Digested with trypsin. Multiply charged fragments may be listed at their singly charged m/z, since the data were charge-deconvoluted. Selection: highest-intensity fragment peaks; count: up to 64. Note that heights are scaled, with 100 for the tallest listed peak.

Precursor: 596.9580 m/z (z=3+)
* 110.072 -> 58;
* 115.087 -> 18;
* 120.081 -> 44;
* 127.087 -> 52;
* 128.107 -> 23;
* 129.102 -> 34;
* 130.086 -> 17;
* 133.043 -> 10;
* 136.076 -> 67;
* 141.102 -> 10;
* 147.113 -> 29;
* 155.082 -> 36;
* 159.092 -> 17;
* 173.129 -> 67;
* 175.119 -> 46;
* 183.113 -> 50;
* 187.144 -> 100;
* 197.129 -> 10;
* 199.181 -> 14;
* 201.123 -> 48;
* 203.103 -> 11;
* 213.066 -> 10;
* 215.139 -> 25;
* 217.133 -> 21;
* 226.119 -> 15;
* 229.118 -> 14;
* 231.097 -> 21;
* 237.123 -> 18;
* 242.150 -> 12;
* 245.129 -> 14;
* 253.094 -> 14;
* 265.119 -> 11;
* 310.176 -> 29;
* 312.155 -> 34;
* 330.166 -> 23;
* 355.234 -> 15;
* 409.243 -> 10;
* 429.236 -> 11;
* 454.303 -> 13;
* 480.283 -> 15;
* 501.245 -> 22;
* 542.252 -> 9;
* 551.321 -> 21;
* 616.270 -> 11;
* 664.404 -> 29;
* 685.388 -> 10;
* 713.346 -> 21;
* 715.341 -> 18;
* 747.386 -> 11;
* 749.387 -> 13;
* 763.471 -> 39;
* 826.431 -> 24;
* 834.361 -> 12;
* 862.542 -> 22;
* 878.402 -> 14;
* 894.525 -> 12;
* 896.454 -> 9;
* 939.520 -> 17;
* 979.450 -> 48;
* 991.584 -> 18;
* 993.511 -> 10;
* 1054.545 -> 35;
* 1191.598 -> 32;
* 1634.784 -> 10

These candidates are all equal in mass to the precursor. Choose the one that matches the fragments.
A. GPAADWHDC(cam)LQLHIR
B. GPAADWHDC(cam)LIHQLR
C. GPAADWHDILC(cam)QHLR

Answer C: GPAADWHDILC(cam)QHLR. Matched fragment ions of the b and y series: 7 for A, 7 for B and 9 for C.

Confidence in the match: secure, 99%
Peaks accounted for: imm. H at 110.072 | a2 at 127.087 | imm. C(cam) at 133.043 | b2 at 155.082 | imm. W at 159.092 | y1 at 175.119 | b3 at 226.119 | y5 at 713.346 | y6 at 826.431 | y7 at 939.520 | y8 at 1054.545 | y9 at 1191.598 | y13 at 1634.784